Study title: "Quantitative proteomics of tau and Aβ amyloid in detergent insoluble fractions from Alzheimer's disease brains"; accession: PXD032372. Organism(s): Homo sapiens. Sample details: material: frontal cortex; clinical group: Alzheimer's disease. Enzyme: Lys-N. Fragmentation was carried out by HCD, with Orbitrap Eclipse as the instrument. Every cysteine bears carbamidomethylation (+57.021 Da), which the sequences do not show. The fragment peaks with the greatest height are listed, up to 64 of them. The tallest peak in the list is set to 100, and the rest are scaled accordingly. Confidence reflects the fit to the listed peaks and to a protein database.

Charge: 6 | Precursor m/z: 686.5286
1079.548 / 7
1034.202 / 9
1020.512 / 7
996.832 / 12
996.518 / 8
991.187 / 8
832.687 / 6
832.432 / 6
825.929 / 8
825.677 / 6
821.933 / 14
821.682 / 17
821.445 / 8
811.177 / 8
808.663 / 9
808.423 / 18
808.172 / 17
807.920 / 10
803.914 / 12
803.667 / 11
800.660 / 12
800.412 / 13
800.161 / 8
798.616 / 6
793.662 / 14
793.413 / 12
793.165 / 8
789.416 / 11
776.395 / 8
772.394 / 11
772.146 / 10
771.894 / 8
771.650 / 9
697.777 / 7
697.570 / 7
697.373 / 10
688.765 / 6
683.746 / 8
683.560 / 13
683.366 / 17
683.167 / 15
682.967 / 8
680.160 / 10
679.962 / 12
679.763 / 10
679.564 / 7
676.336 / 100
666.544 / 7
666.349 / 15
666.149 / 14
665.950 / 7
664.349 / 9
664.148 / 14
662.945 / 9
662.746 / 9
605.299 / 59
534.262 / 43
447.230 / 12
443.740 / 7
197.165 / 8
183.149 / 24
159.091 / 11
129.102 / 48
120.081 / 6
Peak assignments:
mz,ion
447.230,y4
534.262,y5 +S
605.299,y6 +A
676.336,y7 +A
789.416,y8 +I
443.740,y9++ +P
991.187,b24+++
772.394,y8-NH3
120.081,F immonium
159.091,W immonium
Proposed peptide: KLADSLRLQQLFRDVEDEETWIREKEPIAASTNRG (about even, 60%)
Measured neutral mass: 4113.128 Da